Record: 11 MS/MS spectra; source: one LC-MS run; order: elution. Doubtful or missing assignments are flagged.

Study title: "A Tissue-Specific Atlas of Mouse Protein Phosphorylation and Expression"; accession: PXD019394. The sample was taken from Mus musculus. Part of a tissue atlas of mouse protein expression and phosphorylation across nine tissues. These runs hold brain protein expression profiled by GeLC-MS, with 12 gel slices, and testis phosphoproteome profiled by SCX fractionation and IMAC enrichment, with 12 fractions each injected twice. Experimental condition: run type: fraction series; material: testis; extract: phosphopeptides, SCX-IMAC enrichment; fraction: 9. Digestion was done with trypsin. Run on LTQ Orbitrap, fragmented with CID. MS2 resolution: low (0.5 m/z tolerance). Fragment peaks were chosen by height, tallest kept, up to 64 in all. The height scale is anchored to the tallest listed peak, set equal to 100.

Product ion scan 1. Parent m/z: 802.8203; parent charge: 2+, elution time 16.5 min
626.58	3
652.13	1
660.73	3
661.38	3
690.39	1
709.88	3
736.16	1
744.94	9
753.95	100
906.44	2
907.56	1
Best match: SVS[+79.9663]DDDSEETQKGK
Certainty: 75%
Other possibilities: SVSDDDS[+79.9663]EETQKGK (5%); S[+79.9663]VSDDDSEETQKGK (5%)
Peak annotations for the leading candidate: 626.58 (y11^2), 660.73 (y12-H3PO4^2), 690.39 (y6), 709.88 (y12^2), 753.95 (precursor-H3PO4^2), 906.44 (y8), 907.56 (y8 M+1)

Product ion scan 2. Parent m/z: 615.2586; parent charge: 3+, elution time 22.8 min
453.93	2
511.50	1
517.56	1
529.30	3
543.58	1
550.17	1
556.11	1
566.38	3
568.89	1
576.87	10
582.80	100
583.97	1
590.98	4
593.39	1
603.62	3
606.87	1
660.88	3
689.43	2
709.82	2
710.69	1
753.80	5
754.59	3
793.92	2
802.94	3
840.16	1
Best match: [-17.0265]-QKSVS[+79.9663]DDDSEETQKGK
Certainty: 75%
Other possibilities: [-17.0265]-QKS[+79.9663]VSDDDSEETQKGK (5%); something unlisted (20%)
Peak annotations for the leading candidate: 453.93 (y8^2), 582.80 (precursor-H3PO4^3), 660.88 (y12-H3PO4^2), 709.82 (y12^2), 753.80 (y14-H3PO4^2), 793.92 (y14-H2O^2), 802.94 (y14^2)

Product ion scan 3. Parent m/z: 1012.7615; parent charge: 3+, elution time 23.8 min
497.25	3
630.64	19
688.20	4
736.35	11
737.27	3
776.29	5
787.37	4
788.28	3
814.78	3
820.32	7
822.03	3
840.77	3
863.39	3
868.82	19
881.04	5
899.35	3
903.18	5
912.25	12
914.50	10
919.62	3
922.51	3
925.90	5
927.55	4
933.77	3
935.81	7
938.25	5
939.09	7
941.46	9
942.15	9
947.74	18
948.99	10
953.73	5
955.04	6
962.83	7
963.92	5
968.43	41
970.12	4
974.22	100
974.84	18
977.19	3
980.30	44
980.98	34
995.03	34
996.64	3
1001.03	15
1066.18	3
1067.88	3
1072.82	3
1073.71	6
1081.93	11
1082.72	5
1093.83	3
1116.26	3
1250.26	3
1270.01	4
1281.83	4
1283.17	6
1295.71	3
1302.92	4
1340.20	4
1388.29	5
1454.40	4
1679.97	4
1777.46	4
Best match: SSSPSSSSSPSRS[+79.9663]PS[+79.9663]PDSAASRPQSSPGSK
Certainty: 10%
Other possibilities: SSS[+79.9663]PSSSSSPSRSPS[+79.9663]PDSAASRPQSSPGSK (10%); SSS[+79.9663]PSSSSSPSRS[+79.9663]PSPDSAASRPQSSPGSK (10%); SSSPSSSSS[+79.9663]PSRSPS[+79.9663]PDSAASRPQSSPGSK (10%); something unlisted (60%)
Peak annotations for the leading candidate: 630.64 (y13^2), 736.35 (y15^2), 776.29 (b9-H2O), 787.37 (y8), 868.82 (y17^2), 903.18 (y18-H3PO4^2), 919.62 (b19-H3PO4^2), 948.99 (y28-H2O^3), 968.43 (b19^2), 980.30 (precursor-H3PO4^3), 980.98 (y19-H3PO4^2), 995.03 (b20-H2O^2), 1388.29 (y27^2), 1777.46 (b17)

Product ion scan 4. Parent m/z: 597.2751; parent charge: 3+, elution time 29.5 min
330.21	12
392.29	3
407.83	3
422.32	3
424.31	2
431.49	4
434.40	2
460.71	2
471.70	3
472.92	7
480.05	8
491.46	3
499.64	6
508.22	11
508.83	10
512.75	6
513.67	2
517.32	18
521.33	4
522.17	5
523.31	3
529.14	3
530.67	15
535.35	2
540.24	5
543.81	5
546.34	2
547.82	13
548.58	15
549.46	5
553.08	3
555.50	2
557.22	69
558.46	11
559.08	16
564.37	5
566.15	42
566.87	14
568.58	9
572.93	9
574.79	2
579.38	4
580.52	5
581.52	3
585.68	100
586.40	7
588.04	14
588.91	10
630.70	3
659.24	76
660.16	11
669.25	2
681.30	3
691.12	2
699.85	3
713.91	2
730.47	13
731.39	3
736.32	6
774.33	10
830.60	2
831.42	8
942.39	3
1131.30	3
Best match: RS[+79.9663]SFSEGQTAPVASGTK
Certainty: 40%
Other possibilities: RSS[+79.9663]FSEGQTAPVASGTK (30%); RSSFS[+79.9663]EGQTAPVASGTK (25%)
Peak annotations for the leading candidate: 330.21 (y7^2), 392.29 (y4), 431.49 (b8-H3PO4^2), 508.83 (y11^2), 517.32 (b10-H3PO4^2), 530.67 (b9^2), 540.24 (b4-H2O), 557.22 (b10-H2O^2), 566.15 (b10^2 or b11-H3PO4^2), 659.24 (y7), 660.16 (y7 M+1), 699.85 (b13^2), 730.47 (y8), 731.39 (y8 M+1), 774.33 (b6)

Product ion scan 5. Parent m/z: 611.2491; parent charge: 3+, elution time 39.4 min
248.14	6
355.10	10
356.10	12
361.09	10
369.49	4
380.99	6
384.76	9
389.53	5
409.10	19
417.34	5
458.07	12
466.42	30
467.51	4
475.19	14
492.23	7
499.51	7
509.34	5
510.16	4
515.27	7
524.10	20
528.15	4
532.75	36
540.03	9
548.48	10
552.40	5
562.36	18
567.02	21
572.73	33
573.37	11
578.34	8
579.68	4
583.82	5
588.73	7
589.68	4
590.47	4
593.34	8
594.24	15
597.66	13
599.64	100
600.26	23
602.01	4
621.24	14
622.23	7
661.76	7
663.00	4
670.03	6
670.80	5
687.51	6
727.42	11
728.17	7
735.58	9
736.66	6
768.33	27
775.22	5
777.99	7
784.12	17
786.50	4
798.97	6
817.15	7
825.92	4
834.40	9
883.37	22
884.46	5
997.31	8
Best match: S[+79.9663]QHSSGNGNDFEMITK
Certainty: 40%
Other possibilities: SQHS[+79.9663]SGNGNDFEMITK (35%); SQHSS[+79.9663]GNGNDFEMITK (25%)
Peak annotations for the leading candidate: 248.14 (y2), 361.09 (y3), 384.76 (y6^2), 409.10 (b8-H2O^2), 466.42 (b9-H2O^2), 475.19 (b9^2 or y4-NH3), 492.23 (y4), 524.10 (b10-NH3^2 or b10-H2O^2), 532.75 (b10^2), 621.24 (y5), 622.23 (y5 M+1), 687.51 (b13-H3PO4^2), 727.42 (b13-H2O^2), 768.33 (y6), 817.15 (b8-H2O), 834.40 (b15-H2O^2), 883.37 (y7), 884.46 (y7 M+1), 997.31 (y8)

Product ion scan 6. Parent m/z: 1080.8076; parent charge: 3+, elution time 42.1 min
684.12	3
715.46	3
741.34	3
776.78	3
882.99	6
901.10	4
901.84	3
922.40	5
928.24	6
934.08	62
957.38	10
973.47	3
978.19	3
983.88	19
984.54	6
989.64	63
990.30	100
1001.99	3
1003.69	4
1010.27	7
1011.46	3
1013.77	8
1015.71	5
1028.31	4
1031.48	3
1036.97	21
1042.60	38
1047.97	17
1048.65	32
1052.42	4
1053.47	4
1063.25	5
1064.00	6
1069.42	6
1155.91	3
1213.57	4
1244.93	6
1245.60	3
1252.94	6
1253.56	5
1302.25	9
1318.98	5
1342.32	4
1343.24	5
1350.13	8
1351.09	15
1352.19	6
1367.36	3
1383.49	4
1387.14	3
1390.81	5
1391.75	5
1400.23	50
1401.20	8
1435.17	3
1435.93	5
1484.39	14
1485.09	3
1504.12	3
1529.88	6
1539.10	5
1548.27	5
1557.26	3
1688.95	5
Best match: DSAPAPVNSEEHEILVADTC[+57.0215]DQNHS[+79.9663]PLSK
Certainty: 90%
Other possibilities: DSAPAPVNSEEHEILVADT[+79.9663]C[+57.0215]DQNHSPLSK (5%)
Peak annotations for the leading candidate: 882.99 (y15^2), 934.08 (y24^3), 957.38 (y26-H3PO4^3 or y25^3), 983.88 (y26-H2O^3), 990.30 (y8), 1013.77 (y27^3), 1042.60 (y28^3), 1048.65 (precursor-H3PO4^3), 1302.25 (y22^2), 1350.13 (b25-H3PO4^2), 1351.09 (y24-H3PO4^2), 1383.49 (y12-H3PO4), 1400.23 (y24^2), 1435.17 (y26-H3PO4^2), 1484.39 (y26^2), 1504.12 (b27^2), 1688.95 (b16)

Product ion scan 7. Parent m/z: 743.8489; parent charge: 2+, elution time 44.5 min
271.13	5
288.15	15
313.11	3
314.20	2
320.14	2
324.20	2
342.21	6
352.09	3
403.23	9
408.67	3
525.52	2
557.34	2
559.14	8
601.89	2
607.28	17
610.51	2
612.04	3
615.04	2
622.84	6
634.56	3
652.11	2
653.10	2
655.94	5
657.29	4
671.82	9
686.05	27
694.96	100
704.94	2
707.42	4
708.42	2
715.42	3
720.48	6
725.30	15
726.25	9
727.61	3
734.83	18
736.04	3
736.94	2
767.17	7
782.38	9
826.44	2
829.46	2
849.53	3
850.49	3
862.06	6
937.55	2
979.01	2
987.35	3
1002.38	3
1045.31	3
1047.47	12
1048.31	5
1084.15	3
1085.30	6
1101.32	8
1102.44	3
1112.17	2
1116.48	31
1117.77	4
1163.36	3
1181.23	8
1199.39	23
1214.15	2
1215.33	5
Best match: GSKS[+79.9663]PTELGFDLR
Certainty: 98%
Peak annotations: 288.15 (y2), 342.21 (b4-H3PO4), 403.23 (y3), 607.28 (y5), 622.84 (y11-H3PO4^2), 671.82 (y11^2), 694.96 (precursor-H3PO4^2), 715.42 (y12^2), 720.48 (y6), 734.83 (precursor-H2O^2), 767.17 (b7), 782.38 (b8-H3PO4), 849.53 (y7), 1047.47 (y9), 1048.31 (y9 M+1), 1116.48 (y10-H3PO4), 1199.39 (b11)

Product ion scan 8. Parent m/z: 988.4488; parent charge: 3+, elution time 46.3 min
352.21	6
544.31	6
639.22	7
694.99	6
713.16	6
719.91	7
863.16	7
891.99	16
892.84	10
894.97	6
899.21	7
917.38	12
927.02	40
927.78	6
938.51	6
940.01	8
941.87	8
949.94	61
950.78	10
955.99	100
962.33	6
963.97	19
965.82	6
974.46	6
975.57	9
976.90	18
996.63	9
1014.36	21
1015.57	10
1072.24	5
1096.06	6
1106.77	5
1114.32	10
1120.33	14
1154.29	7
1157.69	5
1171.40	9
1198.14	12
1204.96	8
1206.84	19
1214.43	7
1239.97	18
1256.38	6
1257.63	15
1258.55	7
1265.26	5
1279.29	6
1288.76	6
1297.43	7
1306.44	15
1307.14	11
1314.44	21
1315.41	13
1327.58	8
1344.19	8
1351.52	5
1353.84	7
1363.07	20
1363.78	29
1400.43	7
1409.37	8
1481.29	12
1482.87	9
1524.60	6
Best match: THLSLATNEDSSLLGKDS[+79.9663]PPT[+79.9663]PTMYK
Certainty: 80%
Other possibilities: something unlisted (20%)
Peak annotations: 352.21 (b3), 639.22 (y5), 891.99 (b17^2), 917.38 (y7), 941.87 (y16^2), 949.94 (y17-H3PO4^2), 955.99 (precursor-H3PO4^3), 975.57 (b18^2), 1014.36 (y8), 1114.32 (b21-H3PO4^2), 1120.33 (y19^2), 1157.69 (y21-H3PO4^2), 1171.40 (y20^2), 1206.84 (y21^2), 1256.38 (b12), 1257.63 (y23-H3PO4^2), 1306.44 (y23^2), 1314.44 (y24-H3PO4^2), 1327.58 (b24^2), 1351.52 (b13-H2O), 1363.07 (y24^2), 1409.37 (b25^2), 1481.29 (y12), 1482.87 (b14)

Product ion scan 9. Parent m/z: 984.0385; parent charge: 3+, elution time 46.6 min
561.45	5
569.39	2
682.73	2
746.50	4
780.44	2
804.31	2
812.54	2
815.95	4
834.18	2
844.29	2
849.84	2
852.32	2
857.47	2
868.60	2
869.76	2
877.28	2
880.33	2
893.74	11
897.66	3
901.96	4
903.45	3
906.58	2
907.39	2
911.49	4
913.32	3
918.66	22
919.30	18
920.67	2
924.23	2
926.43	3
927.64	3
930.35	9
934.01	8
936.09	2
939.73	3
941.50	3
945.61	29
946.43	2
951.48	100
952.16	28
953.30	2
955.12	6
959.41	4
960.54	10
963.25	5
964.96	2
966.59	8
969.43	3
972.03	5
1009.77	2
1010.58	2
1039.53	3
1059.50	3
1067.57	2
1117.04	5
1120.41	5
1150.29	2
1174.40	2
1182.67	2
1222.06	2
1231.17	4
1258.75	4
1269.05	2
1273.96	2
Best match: S[+79.9663]SM[+15.9949]SDDDVDS[+79.9663]EDELKMMIAKEENR
Certainty: 35%
Other possibilities: SS[+79.9663]M[+15.9949]SDDDVDS[+79.9663]EDELKMMIAKEENR (25%); SSM[+15.9949]S[+79.9663]DDDVDS[+79.9663]EDELKMMIAKEENR (25%); something unlisted (15%)
Peak annotations for the leading candidate: 834.18 (b7), 868.60 (y14^2), 951.48 (precursor-H3PO4^3), 952.16 (y15^2), 960.54 (y16-H3PO4^2), 1067.57 (y18-H3PO4^2)

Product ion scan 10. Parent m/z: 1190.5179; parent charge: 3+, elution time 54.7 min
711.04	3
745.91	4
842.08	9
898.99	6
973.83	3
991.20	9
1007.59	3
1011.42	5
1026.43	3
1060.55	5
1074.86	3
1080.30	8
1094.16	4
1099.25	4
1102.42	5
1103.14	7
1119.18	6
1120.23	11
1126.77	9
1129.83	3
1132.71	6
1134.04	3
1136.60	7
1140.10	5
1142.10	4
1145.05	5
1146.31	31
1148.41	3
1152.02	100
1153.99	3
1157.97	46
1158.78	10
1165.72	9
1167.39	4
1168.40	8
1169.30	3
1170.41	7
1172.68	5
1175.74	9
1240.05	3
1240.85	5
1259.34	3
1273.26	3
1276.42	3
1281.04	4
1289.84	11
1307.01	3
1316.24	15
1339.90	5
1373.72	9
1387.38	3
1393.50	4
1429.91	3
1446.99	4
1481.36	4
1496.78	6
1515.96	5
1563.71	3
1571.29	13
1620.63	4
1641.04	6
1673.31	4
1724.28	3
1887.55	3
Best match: S[+79.9663]STFSSFDNDIENHLIGGHNVVQPTDMEENR
Certainty: 20%
Other possibilities: SS[+79.9663]TFSSFDNDIENHLIGGHNVVQPTDMEENR (20%); SSTFSS[+79.9663]FDNDIENHLIGGHNVVQPTDMEENR (20%); SSTFS[+79.9663]SFDNDIENHLIGGHNVVQPTDMEENR (15%); something unlisted (25%)
Peak annotations for the leading candidate: 842.08 (y15^2), 991.20 (y8), 1080.30 (y19^2), 1119.18 (y9), 1126.77 (b20^2), 1145.05 (y20^2), 1157.97 (precursor-H3PO4^3), 1240.85 (b23-H3PO4^2), 1289.84 (b23^2 or b24-H3PO4^2), 1316.24 (y23^2), 1339.90 (b25-H3PO4^2), 1373.72 (y24^2), 1641.04 (b29^2), 1887.55 (b16)

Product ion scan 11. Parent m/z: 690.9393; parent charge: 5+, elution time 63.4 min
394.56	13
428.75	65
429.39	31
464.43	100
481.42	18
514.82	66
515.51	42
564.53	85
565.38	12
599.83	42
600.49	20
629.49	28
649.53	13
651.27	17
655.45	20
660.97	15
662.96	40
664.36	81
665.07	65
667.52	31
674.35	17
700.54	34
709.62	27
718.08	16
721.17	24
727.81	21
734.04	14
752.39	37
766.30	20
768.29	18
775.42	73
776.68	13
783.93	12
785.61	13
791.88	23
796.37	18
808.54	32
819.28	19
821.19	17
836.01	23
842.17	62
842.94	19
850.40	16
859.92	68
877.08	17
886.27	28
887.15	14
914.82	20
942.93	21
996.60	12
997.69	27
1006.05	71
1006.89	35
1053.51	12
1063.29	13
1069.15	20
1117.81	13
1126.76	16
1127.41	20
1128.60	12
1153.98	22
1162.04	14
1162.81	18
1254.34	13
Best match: AEKTS[+79.9663]PTPSVFVELGEEELEAVTARPEAVER
Certainty: 50%
Other possibilities: AEKTSPT[+79.9663]PSVFVELGEEELEAVTARPEAVER (30%); AEKTSPTPS[+79.9663]VFVELGEEELEAVTARPEAVER (10%); AEKT[+79.9663]SPTPSVFVELGEEELEAVTARPEAVER (5%)
Peak annotations for the leading candidate: 428.75 (y7^2), 464.43 (y8^2), 514.82 (y9^2), 564.53 (b11-H3PO4^2 or y10^2), 599.83 (y11^2), 662.96 (b12^2), 664.36 (y12^2), 700.54 (y6), 721.17 (y13^2), 783.93 (b14^2), 785.61 (y14^2), 850.40 (y15^2), 877.08 (b16^2), 886.27 (y24^3), 914.82 (y16^2), 942.93 (y17^2), 1006.05 (b18^2), 1053.51 (b19-H2O^2), 1162.81 (b21^2)